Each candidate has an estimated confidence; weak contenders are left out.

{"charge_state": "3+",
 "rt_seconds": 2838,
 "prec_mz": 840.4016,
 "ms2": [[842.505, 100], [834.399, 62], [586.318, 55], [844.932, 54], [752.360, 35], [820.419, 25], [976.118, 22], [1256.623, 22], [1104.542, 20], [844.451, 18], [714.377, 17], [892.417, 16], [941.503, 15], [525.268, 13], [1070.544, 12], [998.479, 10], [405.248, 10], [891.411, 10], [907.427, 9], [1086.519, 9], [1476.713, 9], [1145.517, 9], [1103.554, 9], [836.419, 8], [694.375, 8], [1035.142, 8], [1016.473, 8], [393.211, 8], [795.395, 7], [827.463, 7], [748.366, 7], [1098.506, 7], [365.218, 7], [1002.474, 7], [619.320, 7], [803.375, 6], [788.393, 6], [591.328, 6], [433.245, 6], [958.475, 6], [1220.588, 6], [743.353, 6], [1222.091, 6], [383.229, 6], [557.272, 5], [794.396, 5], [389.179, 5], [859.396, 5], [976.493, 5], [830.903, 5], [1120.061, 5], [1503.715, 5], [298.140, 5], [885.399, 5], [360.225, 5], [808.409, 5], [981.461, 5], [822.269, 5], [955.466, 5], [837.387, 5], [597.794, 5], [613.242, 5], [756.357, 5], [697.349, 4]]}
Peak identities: 1104.542 (y10), 1503.715 (y14), 752.360 (y14 2+), 1016.473 (b10), 788.393 (y7-NH3), 1086.519 (y10-H2O), 743.353 (y14-H2O 2+), 885.399 (b9-H2O), 998.479 (b10-H2O), 834.399 (prec-H2O 3+)
Proposed peptides:
#1 NATIAEDSTIPSTNPDSVLESTEK (prob. 60%)
Precursor neutral mass: 2518.183 Da

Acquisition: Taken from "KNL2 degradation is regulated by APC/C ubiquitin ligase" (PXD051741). Organism of origin: Arabidopsis thaliana. Sample conditions: extract: IgG bead affinity purification, in-gel tryptic digest. Proteolysis was carried out with trypsin. MS/MS acquired on maXis.